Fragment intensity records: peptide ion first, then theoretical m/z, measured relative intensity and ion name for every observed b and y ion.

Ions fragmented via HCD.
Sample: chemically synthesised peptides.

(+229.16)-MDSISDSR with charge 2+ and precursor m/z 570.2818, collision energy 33
175.119 7 y1
262.151 100 y2
361.211 3 b1
476.238 12 b2
563.270 5 b3
664.326 9 y6
676.354 5 b4
763.386 3 b5
779.353 2 y7
878.413 65 b6
965.445 2 b7

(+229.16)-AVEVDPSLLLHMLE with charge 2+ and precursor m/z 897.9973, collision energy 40
261.145 2 y2
301.207 16 b1
400.276 14 b2
529.244 5 y4
529.318 30 b3
628.387 20 b4
743.414 100 b5
840.466 3 b6
927.498 27 b7
1040.583 23 b8
1153.667 15 b9
1266.751 7 b10

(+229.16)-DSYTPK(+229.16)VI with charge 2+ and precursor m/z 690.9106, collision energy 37
231.170 3 y2
345.197 49 b1
432.229 28 b2
575.829 65 b6 2+
588.428 5 y3
595.292 36 b3
625.363 42 b7 2+
685.481 100 y4
696.340 68 b4
786.529 20 y5
793.393 1 b5
949.592 8 y6
1036.624 17 y7

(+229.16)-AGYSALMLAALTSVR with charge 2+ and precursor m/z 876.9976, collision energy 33
175.119 100 y1
301.207 80 b1
358.229 50 b2
521.292 62 b3
608.324 37 b4
679.361 67 b5
717.425 44 y7
792.445 81 b6
923.486 79 b7
961.550 47 y9
1036.570 37 b8
1178.644 41 b10
1232.703 51 y12
1452.788 63 y14

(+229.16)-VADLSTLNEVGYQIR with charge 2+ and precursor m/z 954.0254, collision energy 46
175.119 48 y1
288.203 8 y2
329.239 47 b1
400.276 21 b2
416.262 4 y3
515.303 100 b3
579.325 4 y4
628.387 21 b4
636.346 7 y5
715.419 21 b5
735.415 15 y6
816.466 19 b6
864.457 3 y7
929.551 4 b7
978.500 3 y8
1043.593 5 b8
1091.584 3 y9
1172.636 3 b9
1192.632 2 y10
1279.664 2 y11
1392.748 4 y12

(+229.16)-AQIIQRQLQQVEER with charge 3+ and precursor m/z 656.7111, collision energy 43
175.119 94 y1
301.207 34 b1
304.162 88 y2
429.266 100 b2
433.204 12 y3
470.301 18 b6 2+
515.270 1 y8 2+
532.273 12 y4
534.330 16 b7 2+
542.350 77 b3
590.872 14 b8 2+
593.320 2 y9 2+
654.901 33 b9 2+
655.434 42 b4
660.331 12 y5
713.892 3 y11 2+
718.930 24 b10 2+
768.465 7 b11 2+
783.493 11 b5
788.390 15 y6
832.986 5 b12 2+
834.463 4 y13 2+
901.474 13 y7
939.594 2 b6
1029.532 11 y8
1180.736 2 b8

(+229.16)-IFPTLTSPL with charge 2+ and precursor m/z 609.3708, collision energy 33
229.155 100 y2
316.187 11 y3
343.254 6 b1
490.323 20 b2
688.423 16 b4
801.507 16 b5
902.555 17 b6
989.587 25 b7

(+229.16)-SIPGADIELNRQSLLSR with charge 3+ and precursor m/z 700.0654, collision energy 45
175.119 51 y1
262.151 13 y2
317.202 100 b1
375.235 7 y3
430.286 66 b2
487.281 2 y8 2+
488.319 6 y4
527.339 1 b3
543.823 11 y9 2+
575.351 15 y5
584.361 22 b4
608.344 2 y10 2+
655.398 9 b5
664.886 23 y11 2+
703.410 17 y6
722.399 1 y12 2+
757.918 1 y13 2+
762.423 2 b12 2+
770.425 64 b6
786.429 1 y14 2+
805.939 3 b13 2+
834.955 14 y15 2+
862.481 1 b14 2+
883.509 6 b7
891.497 1 y16 2+
962.539 2 b16 2+
1012.551 8 b8
1086.638 1 y9
1125.635 2 b9

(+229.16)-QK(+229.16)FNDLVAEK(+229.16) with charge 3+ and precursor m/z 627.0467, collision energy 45
120.081 2 imm. F
358.229 17 b1
376.276 27 y1
431.781 3 b3 2+
488.803 9 b4 2+
505.318 16 y2
546.316 100 b5 2+
576.355 31 y3
602.858 10 b6 2+
652.392 3 b7 2+
675.424 12 y4
687.911 1 b8 2+
715.487 2 b2
761.456 1 y9 2+
788.508 8 y5
903.535 2 y6
976.598 2 b4
1017.578 2 y7
1091.625 11 b5
1164.646 1 y8
1204.709 2 b6